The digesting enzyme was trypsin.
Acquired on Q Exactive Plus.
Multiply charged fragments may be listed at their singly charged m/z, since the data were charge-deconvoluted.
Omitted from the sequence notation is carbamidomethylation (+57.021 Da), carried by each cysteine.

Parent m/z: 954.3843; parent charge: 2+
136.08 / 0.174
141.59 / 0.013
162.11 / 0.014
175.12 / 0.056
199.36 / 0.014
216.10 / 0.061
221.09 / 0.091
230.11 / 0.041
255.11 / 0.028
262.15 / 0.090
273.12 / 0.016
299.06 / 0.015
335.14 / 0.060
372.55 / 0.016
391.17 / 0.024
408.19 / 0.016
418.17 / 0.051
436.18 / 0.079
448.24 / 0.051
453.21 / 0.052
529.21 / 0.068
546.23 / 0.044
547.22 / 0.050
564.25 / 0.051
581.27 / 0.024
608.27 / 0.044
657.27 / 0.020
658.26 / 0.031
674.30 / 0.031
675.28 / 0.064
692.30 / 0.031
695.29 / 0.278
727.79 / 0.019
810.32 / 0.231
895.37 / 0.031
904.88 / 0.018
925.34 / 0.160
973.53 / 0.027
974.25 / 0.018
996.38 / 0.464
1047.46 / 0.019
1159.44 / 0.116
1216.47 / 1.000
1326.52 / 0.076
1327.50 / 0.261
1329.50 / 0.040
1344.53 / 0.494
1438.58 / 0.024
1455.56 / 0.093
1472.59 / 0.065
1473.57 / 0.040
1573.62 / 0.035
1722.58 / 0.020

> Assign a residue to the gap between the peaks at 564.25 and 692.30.
Measured gap 128.05 versus residue mass 128.06: a match to glutamine (Q).

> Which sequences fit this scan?
YGNTQQGYADDSCWSR
Assignment confidence: very strong, 99%

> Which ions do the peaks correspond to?
Y immonium 136.08
y1 175.12
int. NT 216.10
b2 221.09
int. TQ 230.11
int. GNT-H2O 255.11
y2 262.15
int. GNT 273.12
b3 335.14
a4 408.19
b4-H2O 418.17
b4 436.18
y3 448.24
b5-H2O 546.23
b5-NH3 547.22
b5 564.25
y4 608.27
b6-H2O 674.30
b6-NH3 675.28
b6 692.30
y5 695.29
y12-H2O^2+ 727.79
y6 810.32
b8-NH3 895.37
y7 925.34
y8 996.38
y9 1159.44
y10 1216.47
y11-H2O 1326.52
y11-NH3 1327.50
y11 1344.53
y12-NH3 1455.56
y12 1472.59
y13 1573.62

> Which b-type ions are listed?
b2, b3, b4, b5 and b6.

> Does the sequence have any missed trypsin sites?
Missed sites: 0.

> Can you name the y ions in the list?
y1, y2, y3, y4, y5, y6, y7, y8, y9, y10, y11, y12 and y13.

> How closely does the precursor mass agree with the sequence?
The deviation from the calculated m/z of 954.3843 is 0.0 ppm.